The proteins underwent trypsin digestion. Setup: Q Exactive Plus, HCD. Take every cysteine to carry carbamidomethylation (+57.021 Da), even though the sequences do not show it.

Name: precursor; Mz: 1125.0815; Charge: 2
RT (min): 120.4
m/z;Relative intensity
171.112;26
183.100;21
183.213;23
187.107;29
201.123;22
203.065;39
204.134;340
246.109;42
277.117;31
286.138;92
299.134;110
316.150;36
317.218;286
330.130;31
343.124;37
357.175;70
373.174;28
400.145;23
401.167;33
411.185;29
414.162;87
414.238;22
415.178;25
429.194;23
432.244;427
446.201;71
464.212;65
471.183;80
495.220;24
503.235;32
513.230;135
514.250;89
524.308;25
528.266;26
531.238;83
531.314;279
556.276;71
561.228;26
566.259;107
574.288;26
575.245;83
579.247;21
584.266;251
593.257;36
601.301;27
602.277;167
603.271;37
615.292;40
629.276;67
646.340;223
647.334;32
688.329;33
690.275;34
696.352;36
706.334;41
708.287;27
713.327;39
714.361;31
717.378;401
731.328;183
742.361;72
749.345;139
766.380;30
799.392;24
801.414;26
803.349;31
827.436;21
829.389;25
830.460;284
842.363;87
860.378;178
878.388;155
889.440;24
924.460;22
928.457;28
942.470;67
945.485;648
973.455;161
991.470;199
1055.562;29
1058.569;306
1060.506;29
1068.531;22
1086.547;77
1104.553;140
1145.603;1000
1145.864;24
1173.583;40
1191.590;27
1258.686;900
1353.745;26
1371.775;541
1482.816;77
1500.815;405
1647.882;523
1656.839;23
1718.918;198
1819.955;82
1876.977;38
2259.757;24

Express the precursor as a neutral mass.
Using (m/z − 1.00728) × 2, the mass is 2248.148 Da.

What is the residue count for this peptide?
22 residues in total.

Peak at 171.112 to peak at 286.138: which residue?
The interval measures 115.026 and matches aspartate (D), residue mass 115.027.

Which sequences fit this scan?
{"GLDSGTAFEILSIDIADVDIGK": "firm"}

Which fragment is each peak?
ion	m/z
y(2)	204.13
y(3)	317.22
y(4)	432.24
y(5)	531.31
y(6)	646.34
y(7)	717.38
y(8)	830.46
y(9)	945.49
y(10)	1058.57
y(11)	1145.60
y(12)	1258.69
y(13)	1371.78
y(14)	1500.82
y(15)	1647.88
y(16)	1718.92
y(17)	1819.96
y(18)	1876.98
b(2)	171.11
b(3)	286.14
b(4)	373.17
b(6)	531.24
b(7)	602.28
b(8)	749.35
b(9)	878.39
b(10)	991.47
b(11)	1104.55
b(12)	1191.59
y(2)-NH3	187.11
y(4)-H2O	414.24
y(9)-NH3	928.46
y(14)-H2O	1482.82
b(6)-H2O	513.23
b(7)-H2O	584.27
b(8)-H2O	731.33
b(9)-H2O	860.38
b(10)-H2O	973.46
b(11)-H2O	1086.55
b(12)-H2O	1173.58
int. LS	201.12
int. DS	203.07
int. SGT	246.11
int. FE	277.12
int. LDS	316.15
int. DVD	330.13
int. ADVD	401.17

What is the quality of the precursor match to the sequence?
Theory gives m/z 1125.0810; the error is then +0.4 ppm.

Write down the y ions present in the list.
y2, y3, y4, y5, y6, y7, y8, y9, y10, y11, y12, y13, y14, y15, y16, y17 and y18.

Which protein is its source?
Flotillin-like protein FloA (floA, P54466, Bacillus subtilis), residues 208 to 229.

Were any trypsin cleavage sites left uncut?
None present.